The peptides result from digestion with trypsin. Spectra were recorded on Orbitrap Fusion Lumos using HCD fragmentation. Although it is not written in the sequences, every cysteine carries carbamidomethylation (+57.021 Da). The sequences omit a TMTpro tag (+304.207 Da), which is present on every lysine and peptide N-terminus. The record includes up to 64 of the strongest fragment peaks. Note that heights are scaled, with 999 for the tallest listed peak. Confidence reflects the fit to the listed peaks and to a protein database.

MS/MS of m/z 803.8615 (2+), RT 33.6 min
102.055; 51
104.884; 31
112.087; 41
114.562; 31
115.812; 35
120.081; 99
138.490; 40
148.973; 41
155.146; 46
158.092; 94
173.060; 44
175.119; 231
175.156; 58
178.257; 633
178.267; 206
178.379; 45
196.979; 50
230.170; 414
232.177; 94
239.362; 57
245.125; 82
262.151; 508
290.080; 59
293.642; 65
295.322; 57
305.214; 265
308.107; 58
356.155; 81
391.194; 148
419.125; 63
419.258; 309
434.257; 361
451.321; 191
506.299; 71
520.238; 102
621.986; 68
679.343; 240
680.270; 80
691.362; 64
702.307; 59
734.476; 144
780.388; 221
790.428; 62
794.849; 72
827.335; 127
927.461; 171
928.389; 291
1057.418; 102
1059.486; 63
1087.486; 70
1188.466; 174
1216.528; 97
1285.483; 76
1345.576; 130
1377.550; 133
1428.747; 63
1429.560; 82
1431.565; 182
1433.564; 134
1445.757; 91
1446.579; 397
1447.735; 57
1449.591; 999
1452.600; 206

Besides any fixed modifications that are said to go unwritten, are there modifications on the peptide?
No, none to report.

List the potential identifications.
NMETFCEESR
Confidence: 99%
Also possible: none close

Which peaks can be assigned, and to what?
175.119 y(1), 262.151 y(2), 391.194 y(3), 520.238 y(4), 680.270 y(5), 827.335 y(6), 928.389 y(7), 1057.418 y(8), 1188.466 y(9), 419.258 b(1), 679.343 b(3), 780.388 b(4), 927.461 b(5), 1087.486 b(6), 1216.528 b(7), 1345.576 b(8), 158.092 y(1)-NH3, 245.125 y(2)-NH3, 1059.486 a(6), 794.849 p-H2O^2, 419.125 internal-CEE, 102.055 imm. E, 112.087 imm. R-NH3, 120.081 imm. F, 305.214 intact tag

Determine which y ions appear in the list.
y1, y2, y3, y4, y5, y6, y7, y8 and y9.

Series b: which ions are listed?
b1, b3, b4, b5, b6, b7 and b8.